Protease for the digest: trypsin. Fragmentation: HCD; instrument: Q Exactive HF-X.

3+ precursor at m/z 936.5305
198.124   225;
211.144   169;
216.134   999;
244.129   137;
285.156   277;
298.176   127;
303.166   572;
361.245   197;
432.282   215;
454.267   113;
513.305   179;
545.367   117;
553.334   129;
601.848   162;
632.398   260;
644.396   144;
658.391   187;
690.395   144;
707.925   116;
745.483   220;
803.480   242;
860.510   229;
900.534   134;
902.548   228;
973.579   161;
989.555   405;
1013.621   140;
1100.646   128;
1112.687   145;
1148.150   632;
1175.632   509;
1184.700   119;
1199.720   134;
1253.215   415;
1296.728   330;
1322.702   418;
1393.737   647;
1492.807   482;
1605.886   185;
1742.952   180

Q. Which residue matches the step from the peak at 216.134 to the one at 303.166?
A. The gap equals 87.032 and corresponds to serine (S), which has a residue mass of 87.032.

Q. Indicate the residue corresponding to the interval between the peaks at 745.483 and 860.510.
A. The distance between the peaks is 115.027, which fits the residue mass of aspartate (D), 115.027.

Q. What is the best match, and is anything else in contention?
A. SKSPLPLTLQHLVAFWEDISLATIK, 0.99

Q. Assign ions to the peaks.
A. b2 = 216.134 | y12 = 1393.737 | y20++ = 1148.150 | b3 = 303.166 | y10 = 1175.632 | y13 = 1492.807 | y11 = 1322.702 | y22++ = 1253.215 | y9 = 989.555 | y23++ = 1296.728 | b3-H2O = 285.156 | y6 = 632.398 | y8 = 860.510 | b2-H2O = 198.124 | y7 = 745.483 | y4 = 432.282 | y3 = 361.245 | b12++ = 658.391 | y14 = 1605.886 | y15 = 1742.952 | b5 = 513.305 | int PL = 211.144 | b11++ = 601.848 | int PLTLQH = 690.395 | int PLTLQ = 553.334 | int SPL = 298.176 | y5 = 545.367 | b13++ = 707.925

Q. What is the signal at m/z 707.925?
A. The signal at m/z 707.925 corresponds to b13++, namely the first 13 residues (SKSPLPLTLQHLV), charge 2+.

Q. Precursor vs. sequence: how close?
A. The theoretical value, m/z 936.5284, yields a relative error of +2.3 ppm.

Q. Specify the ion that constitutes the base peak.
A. Peak at m/z 216.134, assigned b2: the first 2 residues (SK), charge 1+.